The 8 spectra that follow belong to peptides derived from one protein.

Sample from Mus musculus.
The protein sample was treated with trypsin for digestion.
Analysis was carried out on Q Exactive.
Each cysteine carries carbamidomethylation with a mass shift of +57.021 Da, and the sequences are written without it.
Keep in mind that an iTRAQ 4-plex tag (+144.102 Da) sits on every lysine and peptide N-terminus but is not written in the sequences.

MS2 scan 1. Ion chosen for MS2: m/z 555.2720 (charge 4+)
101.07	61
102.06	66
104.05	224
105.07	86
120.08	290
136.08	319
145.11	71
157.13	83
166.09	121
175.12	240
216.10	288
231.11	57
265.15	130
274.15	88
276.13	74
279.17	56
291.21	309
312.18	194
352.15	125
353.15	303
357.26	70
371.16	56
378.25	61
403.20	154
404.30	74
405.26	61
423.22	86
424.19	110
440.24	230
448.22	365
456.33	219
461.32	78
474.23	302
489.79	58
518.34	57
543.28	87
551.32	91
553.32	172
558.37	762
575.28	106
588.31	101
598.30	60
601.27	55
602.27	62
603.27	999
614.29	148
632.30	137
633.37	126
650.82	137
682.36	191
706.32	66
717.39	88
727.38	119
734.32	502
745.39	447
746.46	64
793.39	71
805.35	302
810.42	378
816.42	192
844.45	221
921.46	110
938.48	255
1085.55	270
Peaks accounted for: 175.12 y1 +R, 312.18 y2 +H, 440.24 y3 +Q, 553.32 y4 +I, 682.36 y5 +E, 810.42 y6 +Q, 938.48 y7 +Q, 1085.55 y8 +F, 543.28 y8²⁺, 650.82 y10²⁺ +SQ, 274.15 b1 +E, 403.20 b2 +E, 474.23 b3 +A, 603.27 b4 +E, 734.32 b5 +M, 805.35 b6 +A, 793.39 y6-NH3, 921.46 y7-NH3, 598.30 y9-H2O²⁺, 575.28 a4, 706.32 a5, 216.10 SQ internal, 276.13 QF internal, 101.07 imm(Q), 102.06 imm(E), 104.05 imm(M), 120.08 imm(F), 145.11 whole tag
Peptide: EEAEMAISQFQQEIQHR
Probability correct: 99%
Could also be: none found

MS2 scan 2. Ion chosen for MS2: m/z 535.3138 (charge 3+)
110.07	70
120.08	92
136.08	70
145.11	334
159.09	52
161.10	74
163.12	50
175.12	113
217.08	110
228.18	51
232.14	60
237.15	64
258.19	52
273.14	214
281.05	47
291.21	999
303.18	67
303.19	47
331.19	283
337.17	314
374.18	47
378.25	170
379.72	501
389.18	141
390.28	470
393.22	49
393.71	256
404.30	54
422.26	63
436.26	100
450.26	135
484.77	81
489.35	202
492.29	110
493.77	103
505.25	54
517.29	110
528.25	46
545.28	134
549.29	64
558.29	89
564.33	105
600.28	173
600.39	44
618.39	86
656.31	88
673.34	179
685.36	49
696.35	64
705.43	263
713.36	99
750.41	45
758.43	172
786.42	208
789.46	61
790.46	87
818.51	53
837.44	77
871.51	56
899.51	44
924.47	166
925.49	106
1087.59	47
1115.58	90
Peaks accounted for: 291.21 y1 +K, 390.28 y2 +V, 489.35 y3 +V, 618.39 y4 +E, 705.43 y5 +S, 818.51 y6 +L, 545.28 b3 +ERD, 273.14 b3²⁺, 673.34 b4 +Q, 337.17 b4²⁺, 786.42 b5 +L, 393.71 b5²⁺, 899.51 b6 +L, 450.26 b6²⁺, 493.77 b7²⁺ +S, 1115.58 b8 +E, 558.29 b8²⁺, 600.39 y4-H2O, 528.25 b3-NH3, 656.31 b4-NH3, 484.77 b7-H2O²⁺, 549.29 b8-H2O²⁺, 517.29 a3, 758.43 a5, 871.51 a6, 1087.59 a8, 217.08 SE internal, 145.11 whole tag
Peptide: ERDQLLSEVVK
Probability correct: 98%
Could also be: none found

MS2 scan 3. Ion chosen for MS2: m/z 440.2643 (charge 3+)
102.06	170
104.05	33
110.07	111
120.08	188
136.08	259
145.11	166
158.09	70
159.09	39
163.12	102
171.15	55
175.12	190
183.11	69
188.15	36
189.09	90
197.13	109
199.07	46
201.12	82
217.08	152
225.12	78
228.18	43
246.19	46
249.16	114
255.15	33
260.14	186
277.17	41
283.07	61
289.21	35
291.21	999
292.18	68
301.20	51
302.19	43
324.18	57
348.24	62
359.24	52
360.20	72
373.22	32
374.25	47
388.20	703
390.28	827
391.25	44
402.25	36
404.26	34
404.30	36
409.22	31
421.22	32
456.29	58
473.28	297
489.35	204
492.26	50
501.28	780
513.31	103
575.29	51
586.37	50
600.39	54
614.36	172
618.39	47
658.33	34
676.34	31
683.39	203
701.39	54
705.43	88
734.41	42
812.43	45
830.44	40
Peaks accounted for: 291.21 y1 +K, 390.28 y2 +V, 489.35 y3 +V, 618.39 y4 +E, 705.43 y5 +S, 260.14 b1 +D, 388.20 b2 +Q, 501.28 b3 +L, 614.36 b4 +L, 701.39 b5 +S, 830.44 b6 +E, 600.39 y4-H2O, 683.39 b5-H2O, 812.43 b6-H2O, 360.20 a2, 473.28 a3, 586.37 a4, 183.11 LS-H2O internal, 189.09 SE-CO internal, 199.07 SE-H2O internal, 201.12 LS internal, 217.08 SE internal, 102.06 imm(E), 145.11 whole tag
Peptide: DQLLSEVVK
Probability correct: 99%
Could also be: none found

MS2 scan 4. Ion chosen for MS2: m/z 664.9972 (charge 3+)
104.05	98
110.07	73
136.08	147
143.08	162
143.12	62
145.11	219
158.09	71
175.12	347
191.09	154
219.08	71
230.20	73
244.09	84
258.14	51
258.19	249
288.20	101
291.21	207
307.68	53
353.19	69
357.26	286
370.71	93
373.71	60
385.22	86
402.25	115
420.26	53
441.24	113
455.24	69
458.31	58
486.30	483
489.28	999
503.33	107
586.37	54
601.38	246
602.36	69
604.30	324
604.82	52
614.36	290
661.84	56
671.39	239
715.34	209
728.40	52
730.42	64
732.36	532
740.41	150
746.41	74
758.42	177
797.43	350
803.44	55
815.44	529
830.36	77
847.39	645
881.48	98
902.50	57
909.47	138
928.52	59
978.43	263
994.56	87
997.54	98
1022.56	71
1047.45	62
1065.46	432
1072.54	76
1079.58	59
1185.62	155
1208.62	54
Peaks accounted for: 175.12 y1 +R, 288.20 y2 +I, 402.25 y3 +N, 489.28 y4 +S, 604.30 y5 +D, 732.36 y6 +Q, 847.39 y7 +D, 978.43 y8 +M, 1065.46 y9 +S, 258.19 b1 +L, 357.26 b2 +V, 486.30 b3 +E, 614.36 b4 +Q, 671.39 b5 +G, 758.42 b6 +S, 815.44 b7 +G, 928.52 b8 +L, 158.09 y1-NH3, 385.22 y3-NH3, 715.34 y6-NH3, 830.36 y7-NH3, 1047.45 y9-H2O, 740.41 b6-H2O, 797.43 b7-H2O, 997.54 b9-H2O, 230.20 a1, 458.31 a3, 586.37 a4, 730.42 a6, 191.09 SM-CO internal, 219.08 SM internal, 244.09 DQ internal, 258.14 SGL internal, 104.05 imm(M), 145.11 whole tag
Peptide: LVEQGSGLSMDQDSNIR
Probability correct: 99%
Could also be: none found

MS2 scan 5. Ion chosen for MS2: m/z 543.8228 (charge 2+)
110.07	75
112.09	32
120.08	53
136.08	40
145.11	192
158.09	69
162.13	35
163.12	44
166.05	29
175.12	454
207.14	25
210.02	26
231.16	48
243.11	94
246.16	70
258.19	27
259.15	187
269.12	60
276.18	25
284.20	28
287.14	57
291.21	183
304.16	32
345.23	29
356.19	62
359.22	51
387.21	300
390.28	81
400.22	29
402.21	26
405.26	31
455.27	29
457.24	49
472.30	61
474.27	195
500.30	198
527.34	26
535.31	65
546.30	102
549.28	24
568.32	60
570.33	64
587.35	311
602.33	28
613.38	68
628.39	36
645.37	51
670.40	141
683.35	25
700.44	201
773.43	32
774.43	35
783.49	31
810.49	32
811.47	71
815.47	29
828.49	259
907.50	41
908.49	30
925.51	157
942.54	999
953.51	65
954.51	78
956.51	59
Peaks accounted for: 175.12 y1 +R, 304.16 y2 +E, 474.27 y4 +GL, 587.35 y5 +L, 700.44 y6 +I, 828.49 y7 +Q, 259.15 b1 +N, 387.21 b2 +Q, 500.30 b3 +I, 613.38 b4 +L, 670.40 b5 +G, 783.49 b6 +L, 158.09 y1-NH3, 287.14 y2-NH3, 400.22 y3-NH3, 457.24 y4-NH3, 570.33 y5-NH3, 810.49 y7-H2O, 811.47 y7-NH3, 231.16 a1, 359.22 a2, 472.30 a3, 535.31 parent-NH3²⁺, 284.20 ILG internal, 112.09 imm(R-NH3), 145.11 whole tag
Peptide: NQILGLER
Probability correct: 99%
Could also be: none found

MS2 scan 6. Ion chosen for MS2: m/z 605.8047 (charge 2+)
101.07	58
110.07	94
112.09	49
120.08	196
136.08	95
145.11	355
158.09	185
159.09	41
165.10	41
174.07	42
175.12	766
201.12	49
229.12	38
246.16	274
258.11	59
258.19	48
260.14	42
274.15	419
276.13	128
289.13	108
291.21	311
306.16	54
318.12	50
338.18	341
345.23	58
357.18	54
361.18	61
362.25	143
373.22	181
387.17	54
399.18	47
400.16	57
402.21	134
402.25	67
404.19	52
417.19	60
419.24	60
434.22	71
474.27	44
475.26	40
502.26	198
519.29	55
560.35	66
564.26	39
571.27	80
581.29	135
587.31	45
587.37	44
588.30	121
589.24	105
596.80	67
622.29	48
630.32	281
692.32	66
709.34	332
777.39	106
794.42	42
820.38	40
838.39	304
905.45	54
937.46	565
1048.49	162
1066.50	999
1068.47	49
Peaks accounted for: 175.12 y1 +R, 306.16 y2 +M, 434.22 y3 +Q, 581.29 y4 +F, 709.34 y5 +Q, 838.39 y6 +E, 937.46 y7 +V, 274.15 b1 +E, 373.22 b2 +V, 502.26 b3 +E, 630.32 b4 +Q, 777.39 b5 +F, 905.45 b6 +Q, 158.09 y1-NH3, 289.13 y2-NH3, 417.19 y3-NH3, 564.26 y4-NH3, 692.32 y5-NH3, 820.38 y6-H2O, 246.16 a1, 345.23 a2, 474.27 a3, 596.80 parent-H2O²⁺, 201.12 VE-CO internal, 229.12 VE internal, 258.11 EQ internal, 276.13 QF internal, 357.18 VEQ internal, 404.19 QFQ internal, 101.07 imm(Q), 112.09 imm(R-NH3), 120.08 imm(F), 145.11 whole tag
Peptide: EVEQFQMR
Probability correct: 99%
Could also be: none found

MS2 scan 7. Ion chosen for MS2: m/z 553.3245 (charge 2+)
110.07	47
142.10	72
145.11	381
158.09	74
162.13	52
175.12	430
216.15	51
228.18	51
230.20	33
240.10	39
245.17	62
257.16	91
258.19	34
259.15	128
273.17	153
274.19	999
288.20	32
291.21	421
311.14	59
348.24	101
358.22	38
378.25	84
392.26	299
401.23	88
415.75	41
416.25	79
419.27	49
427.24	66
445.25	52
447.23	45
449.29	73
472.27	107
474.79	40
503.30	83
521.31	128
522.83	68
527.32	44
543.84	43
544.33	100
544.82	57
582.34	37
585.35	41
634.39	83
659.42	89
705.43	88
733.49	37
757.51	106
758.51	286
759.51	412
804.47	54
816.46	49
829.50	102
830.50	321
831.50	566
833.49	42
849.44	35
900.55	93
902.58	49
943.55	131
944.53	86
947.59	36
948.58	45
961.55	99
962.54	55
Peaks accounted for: 291.21 y1 +K, 392.26 y2 +T, 521.31 y3 +E, 634.39 y4 +L, 705.43 y5 +A, 833.49 y6 +Q, 273.17 b1 +Q, 401.23 b2 +Q, 472.27 b3 +A, 585.35 b4 +L, 274.19 y1-NH3, 503.30 y3-H2O, 816.46 y6-NH3, 245.17 a1, 544.33 parent-H2O²⁺, 544.82 parent-NH3²⁺, 145.11 whole tag
Peptide: QQALETK
Probability correct: 99%
Could also be: none found

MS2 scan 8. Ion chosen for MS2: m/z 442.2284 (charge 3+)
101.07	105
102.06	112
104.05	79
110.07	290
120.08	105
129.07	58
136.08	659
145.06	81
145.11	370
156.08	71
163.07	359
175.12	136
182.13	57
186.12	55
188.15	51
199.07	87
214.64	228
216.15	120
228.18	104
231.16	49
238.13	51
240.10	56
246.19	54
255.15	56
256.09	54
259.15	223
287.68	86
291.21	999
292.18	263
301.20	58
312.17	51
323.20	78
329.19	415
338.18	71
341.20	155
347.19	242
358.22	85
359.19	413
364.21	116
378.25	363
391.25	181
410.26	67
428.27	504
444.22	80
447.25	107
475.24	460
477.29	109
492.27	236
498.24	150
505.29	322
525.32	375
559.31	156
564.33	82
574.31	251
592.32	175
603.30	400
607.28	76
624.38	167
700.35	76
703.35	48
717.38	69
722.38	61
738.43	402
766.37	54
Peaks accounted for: 291.21 y1 +K, 428.27 y2 +H, 214.64 y2²⁺, 559.31 y3 +M, 722.38 y4 +Y, 216.15 b1 +A, 347.19 b2 +M, 475.24 b3 +Q, 603.30 b4 +Q, 766.37 b5 +Y, 410.26 y2-H2O, 188.15 a1, 447.25 a3, 101.07 imm(Q), 104.05 imm(M), 110.07 imm(H), 136.08 imm(Y), 145.11 whole tag
Peptide: AMQQYMHK
Probability correct: 99%
Could also be: none found

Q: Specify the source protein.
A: Cilia- and flagella-associated protein 58 (Cfap58, B2RW38).

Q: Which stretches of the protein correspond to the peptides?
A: LVEQGSGLSMDQDSNIR (133-149), ERDQLLSEVVK (161-171), DQLLSEVVK (163-171), EEAEMAISQFQQEIQHR (191-207), AMQQYMHK (241-248), EVEQFQMR (273-280), NQILGLER (356-363), QQALETK (566-572).

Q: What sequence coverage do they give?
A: The peptides cover 76 of the 873 residues, i.e. 9%.